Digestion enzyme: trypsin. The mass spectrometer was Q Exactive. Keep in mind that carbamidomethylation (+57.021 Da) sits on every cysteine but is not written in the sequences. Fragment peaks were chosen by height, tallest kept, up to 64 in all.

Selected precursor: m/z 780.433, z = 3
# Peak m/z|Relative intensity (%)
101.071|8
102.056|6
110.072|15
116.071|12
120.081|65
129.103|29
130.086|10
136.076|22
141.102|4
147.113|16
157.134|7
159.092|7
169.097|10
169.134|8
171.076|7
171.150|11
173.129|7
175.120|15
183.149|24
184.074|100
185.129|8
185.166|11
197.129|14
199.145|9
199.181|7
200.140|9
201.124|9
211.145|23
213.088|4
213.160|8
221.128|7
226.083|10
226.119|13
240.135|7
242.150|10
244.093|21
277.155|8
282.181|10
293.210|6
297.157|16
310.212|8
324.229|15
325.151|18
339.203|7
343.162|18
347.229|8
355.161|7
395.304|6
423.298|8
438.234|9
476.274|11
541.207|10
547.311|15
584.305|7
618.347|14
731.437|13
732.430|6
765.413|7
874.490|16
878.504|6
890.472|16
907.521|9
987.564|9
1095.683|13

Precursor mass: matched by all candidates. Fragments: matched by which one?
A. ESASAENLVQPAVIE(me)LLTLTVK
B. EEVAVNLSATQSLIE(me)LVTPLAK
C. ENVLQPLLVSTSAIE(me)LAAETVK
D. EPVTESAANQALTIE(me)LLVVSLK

C
A count of matched b and y ions gives 2 for A, 1 for B, 13 for C and 2 for D.

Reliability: fairly confident, 90%
Annotation:
* 147.113 = y1 +K
* 347.229 = y3 +TV
* 476.274 = y4 +E
* 547.311 = y5 +A
* 618.347 = y6 +A
* 731.437 = y7 +L
* 874.490 = y8 +E(me)
* 987.564 = y9 +I
* 878.504 = y17++
* 244.093 = b2 +EN
* 343.162 = b3 +V
* 584.305 = b5 +LQ
* 907.521 = b8 +PLL
* 129.103 = y1-H2O
* 130.086 = y1-NH3
* 226.083 = b2-H2O
* 325.151 = b3-H2O
* 438.234 = b4-H2O
* 102.056 = a1
* 324.229 = int(PLL)
* 339.203 = int(LQP)
* 423.298 = int(PLLV)
* 101.071 = imm(Q)